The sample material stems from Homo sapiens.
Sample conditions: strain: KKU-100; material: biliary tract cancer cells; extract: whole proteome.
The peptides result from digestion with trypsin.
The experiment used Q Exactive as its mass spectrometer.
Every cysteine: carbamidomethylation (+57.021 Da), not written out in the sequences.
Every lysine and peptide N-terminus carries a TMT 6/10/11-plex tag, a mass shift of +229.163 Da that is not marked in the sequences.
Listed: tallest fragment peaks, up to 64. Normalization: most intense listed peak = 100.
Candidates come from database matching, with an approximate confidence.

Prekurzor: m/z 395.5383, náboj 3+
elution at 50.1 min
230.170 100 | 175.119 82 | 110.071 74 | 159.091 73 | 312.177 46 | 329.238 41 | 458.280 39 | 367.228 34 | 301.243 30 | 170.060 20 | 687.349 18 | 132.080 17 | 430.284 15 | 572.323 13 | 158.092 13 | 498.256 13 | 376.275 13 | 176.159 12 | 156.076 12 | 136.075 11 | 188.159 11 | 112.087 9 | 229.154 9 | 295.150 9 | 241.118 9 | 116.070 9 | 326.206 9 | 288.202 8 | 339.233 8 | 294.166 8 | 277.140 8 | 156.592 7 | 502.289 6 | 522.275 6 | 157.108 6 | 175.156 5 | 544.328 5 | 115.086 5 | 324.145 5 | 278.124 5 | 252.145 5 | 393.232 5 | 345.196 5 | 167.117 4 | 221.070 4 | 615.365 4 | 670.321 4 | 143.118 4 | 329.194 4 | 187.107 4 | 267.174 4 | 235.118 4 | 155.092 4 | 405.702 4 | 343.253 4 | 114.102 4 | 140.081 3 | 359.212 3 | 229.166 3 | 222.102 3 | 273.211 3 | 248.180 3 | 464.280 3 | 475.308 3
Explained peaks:
  230.170 tag ion
  175.119 y(1)
  110.071 H immonium
  159.091 W immonium
  312.177 y(2)
  329.238 b(1)
  458.280 b(2)
  301.243 a(1)
  687.349 b(4)
  430.284 a(2)
  572.323 b(3)
  158.092 y(1)-NH3
  498.256 y(3)
  112.087 R-NH3 immonium
  295.150 y(2)-NH3
  241.118 y(3)-NH3^2
  294.166 y(2)-H2O
  156.592 y(2)^2
  157.108 y(1)-H2O
  544.328 a(3)
  324.145 internal-WH
  670.321 b(4)-NH3
Best match: VENDWHR [firm, 98%]
Modified residues: only the fixed ones | Molecular formula: C49[13C]4H78N15[15N]O15 | Error: -0.5 ppm | Share of listed intensity explained: 68%